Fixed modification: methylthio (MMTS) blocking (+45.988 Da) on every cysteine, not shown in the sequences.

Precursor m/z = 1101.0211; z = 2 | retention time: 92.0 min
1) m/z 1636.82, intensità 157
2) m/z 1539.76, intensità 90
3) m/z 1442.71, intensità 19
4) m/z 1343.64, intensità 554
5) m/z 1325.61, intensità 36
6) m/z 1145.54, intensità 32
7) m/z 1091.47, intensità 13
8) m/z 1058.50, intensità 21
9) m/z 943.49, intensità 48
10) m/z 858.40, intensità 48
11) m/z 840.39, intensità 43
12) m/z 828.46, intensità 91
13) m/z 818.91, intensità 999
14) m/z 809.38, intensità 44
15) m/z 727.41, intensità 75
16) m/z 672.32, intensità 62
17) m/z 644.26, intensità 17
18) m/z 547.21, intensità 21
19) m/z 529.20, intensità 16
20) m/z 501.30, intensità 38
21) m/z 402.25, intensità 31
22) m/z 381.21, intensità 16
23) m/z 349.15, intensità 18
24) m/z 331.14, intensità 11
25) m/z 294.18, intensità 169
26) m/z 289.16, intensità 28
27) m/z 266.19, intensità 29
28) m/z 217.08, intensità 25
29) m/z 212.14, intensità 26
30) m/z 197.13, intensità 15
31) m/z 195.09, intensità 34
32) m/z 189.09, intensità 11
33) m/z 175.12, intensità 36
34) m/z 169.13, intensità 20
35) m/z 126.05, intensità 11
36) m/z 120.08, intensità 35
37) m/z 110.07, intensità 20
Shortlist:
- SEFGGSPPVPTSDDTPEVLNR - 0.99
Mods: none; Elemental formula: C94H145N25O36; Precursor error: -0.3 ppm; Matched intensity: 91%; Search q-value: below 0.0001; Protein's organism: Gallus gallus; Measured neutral mass: 2200.028 Da; Order not fixed by the main ion series: S1-E2, F3-S6, P10-T11, P16-V18
Peak annotations: y1 at 175.12, y2 at 289.16, y3 at 402.25, y6 at 727.41, y7 at 828.46, y8 at 943.49, y9 at 1058.50, y10 at 1145.54, y12 at 1343.64, y12++ at 672.32, y13 at 1442.71, y14 at 1539.76, y15 at 1636.82, y15++ at 818.91, b2 at 217.08, b9 at 858.40, b6-H2O at 547.21, b7-H2O at 644.26, b9-H2O at 840.39, a2 at 189.09, internal-PV-CO at 169.13, internal-PV at 197.13, internal-PPV at 294.18, internal-FGGS at 349.15, internal-SPPV at 381.21, imm F at 120.08

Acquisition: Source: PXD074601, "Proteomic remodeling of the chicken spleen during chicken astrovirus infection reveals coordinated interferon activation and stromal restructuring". Sample organism: Gallus gallus. Sample details: strain: specific-pathogen-free White Leghorn; material: spleen; time: 4 days post-infection. enzyme=trypsin. Acquired on Q Exactive.